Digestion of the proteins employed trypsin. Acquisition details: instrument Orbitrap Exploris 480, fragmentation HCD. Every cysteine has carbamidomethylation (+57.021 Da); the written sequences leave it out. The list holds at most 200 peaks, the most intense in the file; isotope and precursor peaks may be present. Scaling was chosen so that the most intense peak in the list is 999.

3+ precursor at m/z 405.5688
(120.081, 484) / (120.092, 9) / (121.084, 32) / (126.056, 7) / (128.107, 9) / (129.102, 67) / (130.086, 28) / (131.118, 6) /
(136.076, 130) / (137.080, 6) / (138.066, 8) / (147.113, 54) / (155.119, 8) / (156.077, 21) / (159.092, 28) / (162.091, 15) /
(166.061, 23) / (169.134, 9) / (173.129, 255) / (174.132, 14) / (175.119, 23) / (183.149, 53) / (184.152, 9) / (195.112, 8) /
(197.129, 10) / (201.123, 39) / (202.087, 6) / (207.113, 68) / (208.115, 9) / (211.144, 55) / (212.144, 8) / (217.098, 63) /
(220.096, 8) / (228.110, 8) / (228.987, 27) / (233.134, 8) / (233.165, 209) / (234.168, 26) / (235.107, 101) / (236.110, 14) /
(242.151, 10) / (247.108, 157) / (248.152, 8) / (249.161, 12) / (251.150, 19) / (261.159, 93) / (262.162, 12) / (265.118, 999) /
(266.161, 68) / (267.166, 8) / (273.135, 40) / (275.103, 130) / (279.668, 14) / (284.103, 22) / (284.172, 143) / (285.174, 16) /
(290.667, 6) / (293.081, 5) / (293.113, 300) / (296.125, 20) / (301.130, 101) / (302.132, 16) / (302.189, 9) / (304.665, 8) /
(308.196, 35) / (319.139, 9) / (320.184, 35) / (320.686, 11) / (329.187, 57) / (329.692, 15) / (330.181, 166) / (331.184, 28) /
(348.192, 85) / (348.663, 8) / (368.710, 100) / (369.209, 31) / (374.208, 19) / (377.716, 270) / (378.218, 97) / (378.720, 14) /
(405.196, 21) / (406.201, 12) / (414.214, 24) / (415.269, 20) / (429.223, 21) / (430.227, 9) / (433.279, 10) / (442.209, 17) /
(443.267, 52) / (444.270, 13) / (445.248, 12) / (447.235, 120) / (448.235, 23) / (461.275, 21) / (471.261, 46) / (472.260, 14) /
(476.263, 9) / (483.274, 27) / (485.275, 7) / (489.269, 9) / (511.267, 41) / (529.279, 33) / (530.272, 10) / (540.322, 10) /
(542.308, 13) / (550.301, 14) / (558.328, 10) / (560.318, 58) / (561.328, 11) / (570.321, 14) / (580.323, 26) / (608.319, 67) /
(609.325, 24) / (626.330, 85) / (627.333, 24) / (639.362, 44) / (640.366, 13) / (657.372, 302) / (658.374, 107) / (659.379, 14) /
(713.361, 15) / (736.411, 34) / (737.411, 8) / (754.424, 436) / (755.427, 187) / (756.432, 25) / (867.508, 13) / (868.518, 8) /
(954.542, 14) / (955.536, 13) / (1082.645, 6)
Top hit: IFSLPPIYHK (confidence 0.99)
PTMs: none
Chemical formula: C61H91N13O13
Mass error: -1.1 ppm
Explained intensity: 64%
Observed mass: 1213.685 Da
Order not fixed by the main ion series: I1-F2
Peak labels:
120.08: F immonium
754.42: y6+
657.37: y5+
377.72: y6++
173.13: int. SL-CO
233.17: a2+
755.43: y6+ isotope
330.18: b3-H2O+
284.17: y2+
136.08: Y immonium
447.24: y3+
658.37: y5+ isotope
235.11: int. FS
301.13: int. YH
378.22: y6++ isotope
261.16: b2+
348.19: b3+
266.16: y2-H2O+
207.11: int. FS-CO
608.32: int. PPIYH
129.10: y1-H2O+
217.10: int. FS-H2O
560.32: y4+
329.19: y5++
211.14: int. LP
147.11: y1+
183.15: int. LP-CO
443.27: b4-H2O+
471.26: int. PPIY
511.27: int. PIYH
273.14: int. YH-CO
201.12: int. SL
308.20: int. LPP
121.08: F immonium isotope
331.18: b3-H2O+ isotope
130.09: y1-NH3+
234.17: a2+ isotope
756.43: y6+ 2nd isotope
414.21: int. IYH
609.33: int. PPIYH isotope
448.24: y3+ isotope
429.22: y3-H2O+
461.28: b4+
374.21: int. PIY
285.17: y2+ isotope
302.13: int. YH isotope
329.69: y5++ isotope
174.13: int. SL-CO isotope
472.26: int. PPIY isotope
378.72: y6++ 2nd isotope
954.54: y8+
659.38: y5+ 2nd isotope
236.11: int. FS isotope
542.31: y9-H2O++
867.51: y7+
444.27: b4-H2O+ isotope
262.16: b2+ isotope
433.28: a4+
558.33: b5+
540.32: b5-H2O+
208.12: int. FS-CO isotope
430.23: y3-H2O+ isotope
184.15: int. LP-CO isotope
195.11: int. PP
868.52: y7+ isotope
267.17: y2-H2O+ isotope
137.08: Y immonium isotope